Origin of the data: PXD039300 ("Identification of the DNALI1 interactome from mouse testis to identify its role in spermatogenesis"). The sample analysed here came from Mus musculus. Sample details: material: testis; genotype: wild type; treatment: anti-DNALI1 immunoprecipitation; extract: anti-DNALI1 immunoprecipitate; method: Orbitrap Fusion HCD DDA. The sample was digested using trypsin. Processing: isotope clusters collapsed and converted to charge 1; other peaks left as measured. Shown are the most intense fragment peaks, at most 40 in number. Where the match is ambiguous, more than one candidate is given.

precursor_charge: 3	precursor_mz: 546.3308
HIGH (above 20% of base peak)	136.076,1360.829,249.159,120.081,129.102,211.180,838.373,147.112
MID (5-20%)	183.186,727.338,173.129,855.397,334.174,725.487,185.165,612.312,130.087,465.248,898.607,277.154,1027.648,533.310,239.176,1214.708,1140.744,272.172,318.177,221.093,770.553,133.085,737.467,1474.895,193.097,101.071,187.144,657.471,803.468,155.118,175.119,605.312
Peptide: YLGYLEQLLRLKK (firm)
Calculated mass: 1635.9712 Da
Precursor error: -0.4 ppm
Intensity explained: 56%
Bond coverage: 9 of 12
Protein: Alpha-S1-casein (CSN1S1, P02662)
Location: 106-118
Species: Bos taurus
Precursor neutral mass: 1635.971 Da
Order taken from the database: L9-K12
Assigned peaks: 147.112 y1, 657.471 y5, 770.553 y6, 898.607 y7, 1027.648 y8, 1140.744 y9, 1360.829 y11, 737.467 y12 2+, 277.154 b2, 334.174 b3, 129.102 y1-H2O, 130.087 y1-NH3, 249.159 a2, 193.097 internal-GY-CO, 221.093 internal-GY, 101.071 imm(Q), 136.076 imm(Y)